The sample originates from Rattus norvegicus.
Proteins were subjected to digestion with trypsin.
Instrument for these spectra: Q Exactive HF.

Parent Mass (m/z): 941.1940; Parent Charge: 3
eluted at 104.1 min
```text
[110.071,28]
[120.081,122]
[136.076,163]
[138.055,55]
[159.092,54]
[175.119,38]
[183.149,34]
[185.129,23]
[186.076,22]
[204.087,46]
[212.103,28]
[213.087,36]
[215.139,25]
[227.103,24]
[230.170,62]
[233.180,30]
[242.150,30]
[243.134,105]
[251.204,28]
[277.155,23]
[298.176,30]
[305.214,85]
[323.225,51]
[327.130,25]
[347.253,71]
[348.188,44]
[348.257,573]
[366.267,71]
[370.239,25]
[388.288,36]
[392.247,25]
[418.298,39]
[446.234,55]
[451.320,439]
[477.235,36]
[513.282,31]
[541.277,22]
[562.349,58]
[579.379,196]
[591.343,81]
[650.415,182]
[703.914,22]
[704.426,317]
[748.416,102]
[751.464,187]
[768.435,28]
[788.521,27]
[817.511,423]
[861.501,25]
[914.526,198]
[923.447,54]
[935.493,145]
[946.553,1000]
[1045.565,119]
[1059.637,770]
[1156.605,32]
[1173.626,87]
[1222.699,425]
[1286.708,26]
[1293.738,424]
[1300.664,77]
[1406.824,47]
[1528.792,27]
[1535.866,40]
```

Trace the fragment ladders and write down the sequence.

Precursor m/z 941.1940, charge 3+, neutral mass 2820.560 Da.

Reading the y ions from the C-terminus, with water plus a proton (19.018) as the start:
y1 451.320: +432.302 = K(+304.21)
y2 579.379: +128.059 = Q
y3 650.415: +71.036 = A
y4 751.464: +101.049 = T
y5 914.526: +163.062 = Y
y6 1045.565: +131.039 = M
y7 1173.626: +128.061 = Q
y8 1286.708: +113.082 = L/I
Subtracting the last y ion from MH+: 1534.86 = a stretch that the mass alone does not identify

b ions, from the N-terminus, starting at a proton (1.007):
b 591.343: +590.336 = a stretch that the mass alone does not identify
b 704.426: +113.083 = L/I
b 817.511: +113.085 = L/I
b 946.553: +129.042 = E
b 1059.637: +113.084 = L/I
b 1222.699: +163.062 = Y
b 1293.738: +71.039 = A
b 1406.824: +113.086 = L/I
b 1535.866: +129.042 = E

The steps fix (590.336 Da)LLELYALELQMYTAQK(+304.21), where a mass stands for residues that they leave open. Read L as L or I.

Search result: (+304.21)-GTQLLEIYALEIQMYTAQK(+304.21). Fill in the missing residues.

Gap 590.336 -> (+304.21)-GTQ (590.335)
Calculated mass 2820.559 Da; observed 2820.560 Da.

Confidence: very strong, 99%
Fragment matches:
- 451.32: y1
- 579.38: y2
- 650.42: y3
- 751.46: y4
- 914.53: y5
- 1045.57: y6
- 1173.63: y7
- 1286.71: y8
- 591.34: b3
- 704.43: b4
- 817.51: b5
- 946.55: b6
- 1059.64: b7
- 1222.70: b8
- 1293.74: b9
- 1406.82: b10
- 1535.87: b11
- 562.35: y2-NH3
- 1156.61: y7-NH3
- 185.13: int. AL
- 215.14: int. LE-CO
- 242.15: int. QL
- 243.13: int. LE
- 277.16: int. IY
- 477.24: int. EIYA
- 136.08: imm(Y)
- 305.21: whole tag